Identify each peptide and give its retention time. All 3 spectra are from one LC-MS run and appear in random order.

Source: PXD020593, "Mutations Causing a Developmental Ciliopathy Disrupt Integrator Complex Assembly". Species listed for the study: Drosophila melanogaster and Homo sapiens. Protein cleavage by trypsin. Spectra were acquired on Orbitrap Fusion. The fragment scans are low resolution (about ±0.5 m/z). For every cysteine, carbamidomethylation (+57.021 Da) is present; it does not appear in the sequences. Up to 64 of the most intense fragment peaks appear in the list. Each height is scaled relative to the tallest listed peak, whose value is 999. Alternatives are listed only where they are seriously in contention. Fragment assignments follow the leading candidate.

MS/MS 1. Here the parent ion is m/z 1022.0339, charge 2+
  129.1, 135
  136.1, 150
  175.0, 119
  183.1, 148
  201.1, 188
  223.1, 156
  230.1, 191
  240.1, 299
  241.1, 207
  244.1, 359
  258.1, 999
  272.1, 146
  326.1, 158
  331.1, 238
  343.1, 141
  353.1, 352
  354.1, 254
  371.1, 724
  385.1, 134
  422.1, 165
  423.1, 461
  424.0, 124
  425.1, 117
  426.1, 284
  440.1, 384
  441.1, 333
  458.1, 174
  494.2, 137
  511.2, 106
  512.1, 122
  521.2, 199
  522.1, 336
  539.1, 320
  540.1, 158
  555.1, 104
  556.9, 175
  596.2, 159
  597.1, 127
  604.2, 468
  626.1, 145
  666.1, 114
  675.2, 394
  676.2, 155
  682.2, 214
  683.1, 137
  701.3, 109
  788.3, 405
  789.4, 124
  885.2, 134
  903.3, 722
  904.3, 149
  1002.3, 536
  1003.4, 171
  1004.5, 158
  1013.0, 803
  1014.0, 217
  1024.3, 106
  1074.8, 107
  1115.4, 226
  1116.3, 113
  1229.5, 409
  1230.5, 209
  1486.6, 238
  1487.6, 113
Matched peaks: 129.1: y1-H2O+, 230.1: a2+, 240.1: b2-H2O+, 244.1: y2+, 258.1: b2+, 331.1: y3+, 343.1: a3+, 353.1: b3-H2O+, 371.1: b3+, 440.1: b4-H2O+, 458.1: b4+, 539.1: b5-H2O+, 596.2: b6-H2O+, 604.2: y6+, 675.2: y7+, 676.2: y7+ 13C, 701.3: b7+, 788.3: y8+, 789.4: y8+ 13C, 885.2: y9-H2O+, 903.3: y9+, 904.3: y9+ 13C, 1002.3: y10+, 1003.4: y10+ 13C, 1013.0: precursor-H2O++, 1024.3: b10-NH3+, 1115.4: y11+, 1116.3: y11+ 13C, 1229.5: y12+, 1230.5: y12+ 13C, 1486.6: y15+, 1487.6: y15+ 13C
First choice: QEISVGSINLVDLAGSESPK
Est. probability: 0.99
RT (min): 30.2

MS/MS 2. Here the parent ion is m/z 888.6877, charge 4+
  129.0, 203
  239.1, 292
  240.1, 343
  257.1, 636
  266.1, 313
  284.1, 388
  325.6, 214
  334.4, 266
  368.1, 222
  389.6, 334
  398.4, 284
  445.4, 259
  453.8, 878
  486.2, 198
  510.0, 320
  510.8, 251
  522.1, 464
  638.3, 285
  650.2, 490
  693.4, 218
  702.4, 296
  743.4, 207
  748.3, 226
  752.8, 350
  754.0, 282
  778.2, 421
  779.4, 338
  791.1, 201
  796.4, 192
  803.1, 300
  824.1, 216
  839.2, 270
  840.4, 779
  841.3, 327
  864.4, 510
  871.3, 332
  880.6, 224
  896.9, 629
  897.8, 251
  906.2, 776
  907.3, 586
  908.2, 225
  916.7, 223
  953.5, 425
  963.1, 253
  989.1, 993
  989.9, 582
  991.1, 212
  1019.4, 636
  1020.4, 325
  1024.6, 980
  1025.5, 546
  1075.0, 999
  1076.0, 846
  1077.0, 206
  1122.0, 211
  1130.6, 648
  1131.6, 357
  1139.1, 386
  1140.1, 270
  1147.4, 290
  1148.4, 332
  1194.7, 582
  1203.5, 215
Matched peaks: 129.0: y1-H2O+, 266.1: b2+ or y2-H2O+, 284.1: y2+, 325.6: b5++, 389.6: b6++, 453.8: b7++, 486.2: y4+, 522.1: b4+, 638.3: b10++, 650.2: b5+, 702.4: b11++, 752.8: b12++, 778.2: b6+, 824.1: b14++, 840.4: y14++, 864.4: y7+, 880.6: b15++, 896.9: y15++, 906.2: b7+, 953.5: y16++, 989.1: y17++, 1019.4: b8+, 1020.4: b8+ 13C, 1024.6: y18++, 1075.0: y19++, 1139.1: y20++, 1147.4: b9+, 1203.5: y21++
First choice: HQQQQQQLQQQTAALLGQHEQHVTNYAMHK
Est. probability: 0.99
RT (min): 17.4

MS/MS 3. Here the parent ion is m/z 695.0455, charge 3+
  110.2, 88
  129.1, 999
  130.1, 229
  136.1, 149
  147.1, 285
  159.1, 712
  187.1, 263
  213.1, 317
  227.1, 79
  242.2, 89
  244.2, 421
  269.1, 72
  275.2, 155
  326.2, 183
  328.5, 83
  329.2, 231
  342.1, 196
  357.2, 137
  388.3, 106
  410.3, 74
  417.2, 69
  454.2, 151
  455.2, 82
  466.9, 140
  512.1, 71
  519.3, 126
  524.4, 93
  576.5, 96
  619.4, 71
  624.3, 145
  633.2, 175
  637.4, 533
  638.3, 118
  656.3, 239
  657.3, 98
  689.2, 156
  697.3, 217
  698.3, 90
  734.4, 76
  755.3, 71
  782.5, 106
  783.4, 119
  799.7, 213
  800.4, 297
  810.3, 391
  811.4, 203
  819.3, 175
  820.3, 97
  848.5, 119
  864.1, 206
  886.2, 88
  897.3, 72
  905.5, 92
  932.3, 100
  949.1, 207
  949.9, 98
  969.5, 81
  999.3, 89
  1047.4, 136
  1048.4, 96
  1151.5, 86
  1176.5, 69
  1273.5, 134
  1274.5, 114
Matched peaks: 110.2: imm. H, 129.1: y1-H2O+, 136.1: imm. Y, 147.1: y1+, 159.1: a2+, 187.1: b2+, 227.1: b3-NH3+, 244.2: b3+, 275.2: y2+, 329.2: a4+ or y5++, 357.2: b4+, 388.3: y3+, 410.3: y6++, 454.2: b9++, 466.9: y7++, 519.3: y4+, 524.4: y8++, 576.5: b11++ or y14+++, 633.2: y16+++ or b12++, 637.4: y10++, 656.3: y5+, 657.3: y5+ 13C, 689.2: precursor-H2O+++, 697.3: b7+, 698.3: b7+ 13C, 783.4: b14++, 800.4: y13++, 810.3: b8+, 811.4: b8+ 13C, 819.3: y6+, 820.3: y6+ 13C, 848.5: b15++, 864.1: y14++, 905.5: b16++, 932.3: y7+, 949.1: y16++, 969.5: b17++, 1047.4: y8+, 1048.4: y8+ 13C, 1151.5: b11+, 1176.5: y9+, 1273.5: y10+, 1274.5: y10+ 13C
First choice: SVGLKPDIPEDLYHMIKK
Est. probability: 0.99
RT (min): 23.9